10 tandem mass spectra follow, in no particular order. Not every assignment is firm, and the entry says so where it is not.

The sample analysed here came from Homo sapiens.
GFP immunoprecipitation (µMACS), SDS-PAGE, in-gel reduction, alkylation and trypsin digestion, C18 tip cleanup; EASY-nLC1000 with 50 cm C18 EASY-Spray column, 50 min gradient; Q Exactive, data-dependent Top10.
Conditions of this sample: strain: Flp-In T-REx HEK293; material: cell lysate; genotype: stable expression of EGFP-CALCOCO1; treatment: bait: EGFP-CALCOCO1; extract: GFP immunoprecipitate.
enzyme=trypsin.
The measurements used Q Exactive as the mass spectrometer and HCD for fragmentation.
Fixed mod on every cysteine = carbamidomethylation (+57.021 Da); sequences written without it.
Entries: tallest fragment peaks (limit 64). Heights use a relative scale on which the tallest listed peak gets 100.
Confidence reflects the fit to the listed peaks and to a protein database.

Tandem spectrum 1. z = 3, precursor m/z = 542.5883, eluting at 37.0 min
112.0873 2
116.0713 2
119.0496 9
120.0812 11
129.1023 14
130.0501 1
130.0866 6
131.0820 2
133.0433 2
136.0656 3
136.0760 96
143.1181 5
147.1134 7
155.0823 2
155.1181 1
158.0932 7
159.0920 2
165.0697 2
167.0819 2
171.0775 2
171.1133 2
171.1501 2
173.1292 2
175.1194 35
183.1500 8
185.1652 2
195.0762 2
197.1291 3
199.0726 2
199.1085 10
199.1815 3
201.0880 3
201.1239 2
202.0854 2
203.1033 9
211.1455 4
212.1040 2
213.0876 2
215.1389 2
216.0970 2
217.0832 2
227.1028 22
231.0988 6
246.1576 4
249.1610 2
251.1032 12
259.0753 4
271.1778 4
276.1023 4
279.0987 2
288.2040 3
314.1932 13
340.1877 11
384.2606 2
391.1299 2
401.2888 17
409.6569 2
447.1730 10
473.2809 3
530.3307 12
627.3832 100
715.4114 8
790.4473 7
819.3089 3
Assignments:
y1 +R 175.12
y2 +L 288.20
y3 +I 401.29
y4 +E 530.33
y5 +P 627.38
y5++ 314.19
y6 +Y 790.45
b2 +TE 231.10
y1-NH3 158.09
y2-NH3 271.18
y3-NH3 384.26
b2-H2O 213.09
a2 203.10
internal PE-CO 199.11
internal NT 216.10
internal PE 227.10
internal M[+15.9949]Q 276.10
internal PEI 340.19
internal M[+15.9949]QD 391.13
immonium R-NH3 112.09
immonium Y 136.08
Call: TEM[+15.9949]QDNTYPEILR
Confidence: confident
Calculated monoisotopic mass: 1624.7403 Da; Species: Homo sapiens; Measured neutral mass: 1624.743 Da

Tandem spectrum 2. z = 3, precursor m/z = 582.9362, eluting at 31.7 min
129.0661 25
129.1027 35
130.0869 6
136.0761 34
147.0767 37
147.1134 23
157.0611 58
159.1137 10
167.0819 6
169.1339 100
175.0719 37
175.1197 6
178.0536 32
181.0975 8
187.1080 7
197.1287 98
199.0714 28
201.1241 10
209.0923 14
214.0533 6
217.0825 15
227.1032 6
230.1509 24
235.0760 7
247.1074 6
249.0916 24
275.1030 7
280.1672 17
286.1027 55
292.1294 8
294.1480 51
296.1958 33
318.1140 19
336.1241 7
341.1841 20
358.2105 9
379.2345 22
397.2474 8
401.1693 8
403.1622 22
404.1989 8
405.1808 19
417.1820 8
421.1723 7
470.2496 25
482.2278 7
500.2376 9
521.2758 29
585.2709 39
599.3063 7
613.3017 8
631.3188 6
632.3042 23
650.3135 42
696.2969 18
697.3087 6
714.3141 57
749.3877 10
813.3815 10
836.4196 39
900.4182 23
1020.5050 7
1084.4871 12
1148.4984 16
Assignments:
y1 +K 147.11
y2 +M[+15.9949] 294.15
y4 +YQ 585.27
y5 +E 714.31
y6 +V 813.38
y7 +S 900.42
y9 +TM[+15.9949] 1148.50
b2 +SS 175.07
b4 +EP 401.17
b5 +V 500.24
b6 +V 599.31
y1-H2O 129.10
y1-NH3 130.09
y2-CH4SO 230.15
y3-CH4SO 358.21
y3-H2O 404.20
y3-NH3 405.18
y4-CH4SO 521.28
y5-CH4SO 650.31
y5-H2O 696.30
y6-CH4SO 749.39
y7-CH4SO 836.42
b2-H2O 157.06
b3-H2O 286.10
b5-H2O 482.23
a2 147.08
internal PVV 296.20
internal TM[+15.9949]S-H2O 318.11
internal TM[+15.9949]S 336.12
internal PVVT 397.25
internal EYQ-H2O 403.16
internal EYQ 421.17
immonium Y 136.08
Call: SSEPVVTM[+15.9949]SVEYQM[+15.9949]K
Confidence: confident
Calculated monoisotopic mass: 1745.7852 Da; Species: Homo sapiens; Measured neutral mass: 1745.787 Da

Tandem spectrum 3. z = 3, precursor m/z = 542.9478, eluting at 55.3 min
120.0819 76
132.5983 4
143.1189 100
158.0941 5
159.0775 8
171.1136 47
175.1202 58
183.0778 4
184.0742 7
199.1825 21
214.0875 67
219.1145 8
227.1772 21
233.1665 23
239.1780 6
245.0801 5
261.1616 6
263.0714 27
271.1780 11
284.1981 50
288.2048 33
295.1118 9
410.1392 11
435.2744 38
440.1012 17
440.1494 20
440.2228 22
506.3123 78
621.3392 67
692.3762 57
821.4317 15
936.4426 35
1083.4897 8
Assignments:
y1 +R 175.12
y2 +L 288.20
y3 +F 435.27
y4 +A 506.31
y5 +D 621.34
y6 +A 692.38
y8 +DE 936.44
y9 +M[+15.9949] 1083.49
b2 +GL 171.11
b3 +L 284.20
y1-NH3 158.09
y2-NH3 271.18
a2 143.12
internal LL-CO 199.18
internal AF 219.11
internal LL 227.18
internal LF-CO 233.17
internal DE 245.08
internal LF 261.16
internal M[+15.9949]D 263.07
internal FM[+15.9949] 295.11
internal FM[+15.9949]D 410.14
immonium F 120.08
Call: GLLLFM[+15.9949]DEADAFLR
Confidence: confident
Calculated monoisotopic mass: 1625.8123 Da; Species: Homo sapiens; Measured neutral mass: 1625.822 Da

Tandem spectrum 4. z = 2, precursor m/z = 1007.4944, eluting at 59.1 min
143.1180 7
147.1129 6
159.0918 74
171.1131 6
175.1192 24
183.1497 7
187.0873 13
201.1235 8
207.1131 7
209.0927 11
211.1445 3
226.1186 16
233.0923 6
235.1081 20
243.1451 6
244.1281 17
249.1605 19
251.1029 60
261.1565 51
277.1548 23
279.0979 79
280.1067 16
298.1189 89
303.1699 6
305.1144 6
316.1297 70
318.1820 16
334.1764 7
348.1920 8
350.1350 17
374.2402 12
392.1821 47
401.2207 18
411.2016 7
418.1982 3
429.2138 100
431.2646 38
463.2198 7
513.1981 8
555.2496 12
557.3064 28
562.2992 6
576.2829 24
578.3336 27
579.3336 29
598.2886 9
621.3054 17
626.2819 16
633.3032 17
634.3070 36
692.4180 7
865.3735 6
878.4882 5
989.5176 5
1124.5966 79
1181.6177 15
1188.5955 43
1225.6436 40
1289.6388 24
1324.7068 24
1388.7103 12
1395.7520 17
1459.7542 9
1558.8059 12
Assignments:
y1 +R 175.12
y5 621.31
y7 +ED 865.37
y10 +PLL 1188.60
y11 +T 1289.64
y12 +V 1388.71
y13 +A 1459.75
b2 +DY 279.10
b3 +I 392.18
b4 +Y 555.25
b5 +A 626.28
y5-CH4SO 557.31
y10-CH4SO 1124.60
y11-CH4SO 1225.64
y12-CH4SO 1324.71
y13-CH4SO 1395.75
y14-CH4SO 1558.81
a2 251.10
a5 598.29
internal YAV 334.18
internal IYA 348.19
Call: DYIYAVTPLLEDALM[+15.9949]DR
Confidence: confident
Calculated monoisotopic mass: 2012.9765 Da; Species: Homo sapiens; Measured neutral mass: 2012.974 Da

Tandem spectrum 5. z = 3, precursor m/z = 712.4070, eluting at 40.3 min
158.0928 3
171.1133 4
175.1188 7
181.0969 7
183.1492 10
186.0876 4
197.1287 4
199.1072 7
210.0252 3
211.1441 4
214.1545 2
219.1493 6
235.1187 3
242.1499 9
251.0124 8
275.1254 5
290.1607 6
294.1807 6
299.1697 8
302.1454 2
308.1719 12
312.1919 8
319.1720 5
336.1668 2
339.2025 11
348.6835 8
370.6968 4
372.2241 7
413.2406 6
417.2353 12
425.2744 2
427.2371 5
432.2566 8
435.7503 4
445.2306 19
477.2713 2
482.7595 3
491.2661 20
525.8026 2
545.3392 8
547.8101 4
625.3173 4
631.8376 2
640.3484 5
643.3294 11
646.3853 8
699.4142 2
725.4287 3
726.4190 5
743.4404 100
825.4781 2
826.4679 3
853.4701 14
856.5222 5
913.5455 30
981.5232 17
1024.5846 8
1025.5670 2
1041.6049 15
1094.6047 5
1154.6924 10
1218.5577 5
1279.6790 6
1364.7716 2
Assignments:
y1 +R 175.12
y3 +SG 319.17
y4 +L 432.26
y5 +I 545.34
y6 +T 646.39
y7 +P 743.44
y7++ 372.22
y8 +I 856.52
y9 +G 913.55
y10 +Q 1041.60
y11 +I 1154.69
b2 +GI 171.11
b3 +H 308.17
b4 +H 445.23
b6 +PT 643.33
b7++ +P 370.70
b8 +I 853.47
b8++ 427.24
b9 +Q 981.52
b9++ 491.27
b10 +I 1094.60
b10++ 547.81
b12 +QG 1279.68
b12++ 640.35
y1-NH3 158.09
y3-NH3 302.15
y7-H2O 725.43
y7-NH3 726.42
y10-NH3 1024.58
b3-H2O 290.16
b6-H2O 625.32
b12-NH3++ 631.84
a4 417.24
a8 825.48
internal PT-H2O 181.10
internal PI-CO 183.15
internal QG 186.09
internal PT 199.11
internal PI 211.14
internal IQ-CO 214.15
internal HP 235.12
internal IQ 242.15
internal HH 275.13
internal TPI-H2O 294.18
internal IQG 299.17
internal TPI 312.19
internal HPT 336.17
internal PIQ 339.20
internal IPTI 425.27
Call: GIHHPTPIQIQGIPTILSGR
Confidence: confident
Calculated monoisotopic mass: 2134.2011 Da; Species: Homo sapiens; Measured neutral mass: 2134.199 Da

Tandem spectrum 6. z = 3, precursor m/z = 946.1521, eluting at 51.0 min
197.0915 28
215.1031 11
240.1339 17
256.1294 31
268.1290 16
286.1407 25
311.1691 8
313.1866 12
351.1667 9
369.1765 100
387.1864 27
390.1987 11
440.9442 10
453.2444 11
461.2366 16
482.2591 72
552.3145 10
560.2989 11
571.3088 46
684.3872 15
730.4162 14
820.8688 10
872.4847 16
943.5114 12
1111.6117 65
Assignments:
y4 390.20
y5 +A 461.24
y6 +V 560.30
y8 +AV 730.42
y10 +AA 872.48
y11 +A 943.51
y13 +PA 1111.61
b2 +[+42.0106]-AT 215.10
b3 +A 286.14
b4 +T 387.19
b6 +IA 571.31
b7 +L 684.39
b2-H2O 197.09
b3-H2O 268.13
b4-H2O 369.18
b5-H2O 482.26
internal PAA 240.13
internal PAAA 311.17
internal ALQ 313.19
internal PAAAAA 453.24
Call: [+42.0106]-ATATIALQVNGQQGGGSEPAAAAAVVAAGDK
Confidence: fairly confident
Calculated monoisotopic mass: 2835.4363 Da; Species: Homo sapiens; Measured neutral mass: 2835.434 Da

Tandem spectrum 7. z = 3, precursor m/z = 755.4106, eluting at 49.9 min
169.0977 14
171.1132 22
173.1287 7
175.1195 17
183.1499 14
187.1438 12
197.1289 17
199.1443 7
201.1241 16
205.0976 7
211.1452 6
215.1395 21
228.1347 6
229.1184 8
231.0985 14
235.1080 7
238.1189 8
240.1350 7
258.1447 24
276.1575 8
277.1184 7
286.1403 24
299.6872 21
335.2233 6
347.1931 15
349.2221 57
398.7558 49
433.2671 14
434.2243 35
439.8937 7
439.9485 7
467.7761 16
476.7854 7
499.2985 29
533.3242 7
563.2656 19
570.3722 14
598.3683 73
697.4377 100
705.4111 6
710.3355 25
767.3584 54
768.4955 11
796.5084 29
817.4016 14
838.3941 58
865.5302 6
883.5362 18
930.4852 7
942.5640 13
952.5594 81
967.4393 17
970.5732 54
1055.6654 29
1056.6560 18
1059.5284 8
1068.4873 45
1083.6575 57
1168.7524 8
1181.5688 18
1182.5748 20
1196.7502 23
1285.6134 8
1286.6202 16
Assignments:
y2 +EK 276.16
y3 +A 347.19
y4 +S 434.22
y5 +E 563.27
y6 +F 710.34
y7 +G 767.36
y8 +A 838.39
y9 +E 967.44
y10 +T 1068.49
y11 +L 1181.57
b4 499.30
b5 +V 598.37
b5++ 299.69
b6 +V 697.44
b6++ 349.22
b7 +V 796.51
b7++ 398.76
b8 +S 883.54
b9 +S 970.57
b10 +L 1083.66
b11 +L 1196.75
y2-H2O 258.14
b8-H2O 865.53
b8-H2O++ 433.27
b9-H2O 952.56
b9-H2O++ 476.79
b10-H2O++ 533.32
b13-NH3++ 705.41
a5 570.37
a10 1055.67
internal SL-CO 173.13
internal TL-CO 187.14
internal TL-H2O 197.13
internal VV 199.14
internal SL 201.12
internal GF 205.10
internal TL 215.14
internal QV 228.13
internal TE 231.10
internal FE 277.12
y11 13C 1182.57
Call: RTLQVVVSSLLTEAGFESAEK
Confidence: confident
Calculated monoisotopic mass: 2263.2060 Da; Species: Homo sapiens; Measured neutral mass: 2263.210 Da

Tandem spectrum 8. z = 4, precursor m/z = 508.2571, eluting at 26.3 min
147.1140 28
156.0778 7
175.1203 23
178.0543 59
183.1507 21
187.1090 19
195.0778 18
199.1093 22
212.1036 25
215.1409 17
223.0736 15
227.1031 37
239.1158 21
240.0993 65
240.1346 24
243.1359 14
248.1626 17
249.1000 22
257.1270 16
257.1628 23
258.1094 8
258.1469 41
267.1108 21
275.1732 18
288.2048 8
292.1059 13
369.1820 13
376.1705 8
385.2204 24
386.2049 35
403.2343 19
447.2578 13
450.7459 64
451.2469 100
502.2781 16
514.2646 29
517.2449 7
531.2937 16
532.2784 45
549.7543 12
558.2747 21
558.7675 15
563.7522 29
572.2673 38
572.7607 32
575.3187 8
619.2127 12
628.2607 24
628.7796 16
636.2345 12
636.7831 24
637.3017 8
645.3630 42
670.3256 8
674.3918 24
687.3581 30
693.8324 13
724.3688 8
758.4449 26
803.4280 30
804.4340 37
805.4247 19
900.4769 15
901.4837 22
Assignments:
y1 +K 147.11
y2 +Q 275.17
y3 +Q 403.23
y4 +E 532.28
y5 +L 645.36
y6 +L 758.44
b2 +[-17.0265]-QQ 240.10
b6 636.23
b10++ 572.27
b11++ +E 636.78
y2-H2O 257.16
y2-NH3 258.15
y3-H2O 385.22
y3-NH3 386.20
y4-H2O 514.26
b2-NH3 223.07
b6-NH3 619.21
b10-NH3++ 563.75
a2 212.10
Call: [-17.0265]-QQGDHSLKEHELLEQQK
Confidence: confident
Calculated monoisotopic mass: 2028.9865 Da; Species: Homo sapiens; Measured neutral mass: 2028.999 Da

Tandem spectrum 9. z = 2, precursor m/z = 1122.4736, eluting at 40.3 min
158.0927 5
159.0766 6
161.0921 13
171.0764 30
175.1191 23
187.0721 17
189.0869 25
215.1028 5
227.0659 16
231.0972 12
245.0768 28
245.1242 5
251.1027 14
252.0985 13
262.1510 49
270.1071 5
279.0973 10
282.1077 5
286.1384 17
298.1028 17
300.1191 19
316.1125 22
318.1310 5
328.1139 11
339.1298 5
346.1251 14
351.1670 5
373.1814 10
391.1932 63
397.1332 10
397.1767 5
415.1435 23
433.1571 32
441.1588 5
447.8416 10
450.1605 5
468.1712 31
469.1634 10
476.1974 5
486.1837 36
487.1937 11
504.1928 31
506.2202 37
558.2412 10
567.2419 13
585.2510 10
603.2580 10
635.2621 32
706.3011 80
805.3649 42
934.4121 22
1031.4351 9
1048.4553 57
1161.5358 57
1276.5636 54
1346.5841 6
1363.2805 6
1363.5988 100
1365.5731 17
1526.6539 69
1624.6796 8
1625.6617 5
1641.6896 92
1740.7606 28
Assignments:
y1 +R 175.12
y2 +S 262.15
y3 +E 391.19
y4 +D 506.22
y5 +E 635.26
y6 +A 706.30
y7 +V 805.36
y8 +E 934.41
y9 +N 1048.46
y10 +I 1161.54
y11 +D 1276.56
y12 +S 1363.60
y13 +Y 1526.65
y14 +D 1641.69
y15 +V 1740.76
b2 +ST 189.09
b3 +E 318.13
b4 +D 433.16
b5 +A 504.19
b6 +V 603.26
y1-NH3 158.09
y2-NH3 245.12
y3-H2O 373.18
y9-NH3 1031.44
b2-H2O 171.08
b3-H2O 300.12
b4-H2O 415.14
b5-H2O 486.18
b6-H2O 585.25
a2 161.09
a5 476.20
internal DA-CO 159.08
internal DA 187.07
internal VD 215.10
internal ED-H2O 227.07
internal TE 231.10
internal ED 245.08
internal YS 251.10
internal DY 279.10
internal DAV 286.14
internal EDA-H2O 298.10
internal EDA 316.11
internal TED-H2O 328.11
internal TED 346.13
Call: STEDAVDYSDINEVAEDESR
Confidence: confident
Calculated monoisotopic mass: 2242.9350 Da; Species: Homo sapiens; Measured neutral mass: 2242.933 Da

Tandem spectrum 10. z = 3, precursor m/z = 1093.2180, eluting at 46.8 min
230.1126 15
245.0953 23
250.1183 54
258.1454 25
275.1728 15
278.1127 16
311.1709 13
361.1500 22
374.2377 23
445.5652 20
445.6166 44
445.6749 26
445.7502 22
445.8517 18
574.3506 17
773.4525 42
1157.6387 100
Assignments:
y2 +QK 275.17
y3 +V 374.24
y5 +TV 574.35
y7 +AQ 773.45
y11 1157.64
b2 +NY 278.11
y2-NH3 258.15
b3-H2O 361.15
a2 250.12
internal TQ 230.11
internal PM[+15.9949] 245.10
Call: NYTQEASLGALQNLTAGSGPM[+15.9949]PTSVAQTVVQK
Confidence: tentative
Measured neutral mass: 3276.632 Da